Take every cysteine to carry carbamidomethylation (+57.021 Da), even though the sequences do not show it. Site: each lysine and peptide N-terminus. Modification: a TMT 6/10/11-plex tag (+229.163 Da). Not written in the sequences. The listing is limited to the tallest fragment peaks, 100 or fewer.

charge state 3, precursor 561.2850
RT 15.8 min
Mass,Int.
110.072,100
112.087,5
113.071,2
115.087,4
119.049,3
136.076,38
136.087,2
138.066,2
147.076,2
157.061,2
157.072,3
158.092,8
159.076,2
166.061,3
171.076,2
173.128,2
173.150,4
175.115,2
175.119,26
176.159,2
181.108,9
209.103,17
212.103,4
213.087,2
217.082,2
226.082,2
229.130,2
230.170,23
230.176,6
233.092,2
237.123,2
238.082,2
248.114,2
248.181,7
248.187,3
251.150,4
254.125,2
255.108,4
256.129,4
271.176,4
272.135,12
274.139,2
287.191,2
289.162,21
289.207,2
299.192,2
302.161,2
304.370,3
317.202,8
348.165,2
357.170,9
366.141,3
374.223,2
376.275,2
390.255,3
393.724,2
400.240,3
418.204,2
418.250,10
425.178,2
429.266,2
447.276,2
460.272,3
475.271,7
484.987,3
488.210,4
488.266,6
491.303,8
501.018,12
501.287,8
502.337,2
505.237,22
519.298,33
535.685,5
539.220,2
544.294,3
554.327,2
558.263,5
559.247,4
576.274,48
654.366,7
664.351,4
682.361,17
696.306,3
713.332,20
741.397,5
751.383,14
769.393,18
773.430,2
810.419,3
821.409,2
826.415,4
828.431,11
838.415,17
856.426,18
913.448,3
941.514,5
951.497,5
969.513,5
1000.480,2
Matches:
* STTYSSLHASENR: high, 99%
Monoisotopic mass: 1680.8270 Da
Precursor error: +3.7 ppm
Organism: Homo sapiens
Measured neutral mass: 1680.833 Da
Fragment ions: y1 175.119 | y2 289.162 | y3 418.204 | y4 505.237 | y5 576.274 | y6 713.332 | y6^2 357.170 | y7 826.415 | y8 913.448 | y9 1000.480 | b1 317.202 | b2 418.250 | b3 519.298 | b4 682.361 | b5 769.393 | b6 856.426 | b7 969.513 | y1-NH3 158.092 | y2-NH3 272.135 | y4-NH3 488.210 | y5-H2O 558.263 | y5-NH3 559.247 | y6-NH3 696.306 | y6-H2O^2 348.165 | b2-H2O 400.240 | b3-H2O 501.287 | b4-H2O 664.351 | b5-H2O 751.383 | b6-H2O 838.415 | b7-H2O 951.497 | a1 289.207 | a2 390.255 | a3 491.303 | a4 654.366 | a5 741.397 | a6 828.431 | a7 941.514 | AS internal 159.076 | HA-CO internal 181.108 | HA internal 209.103 | SE internal 217.082 | LH internal 251.150 | HASE internal 425.178 | imm H 110.072 | imm R-NH3 112.087 | imm Y 136.076 | tag ion 230.170

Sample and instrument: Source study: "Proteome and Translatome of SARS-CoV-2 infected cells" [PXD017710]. Biological source: Homo sapiens. Sample conditions: run type: fraction series; material: cells; fraction: 8. Enzymatic digestion was performed using trypsin. The measurements used Q Exactive HF as the mass spectrometer and HCD for fragmentation.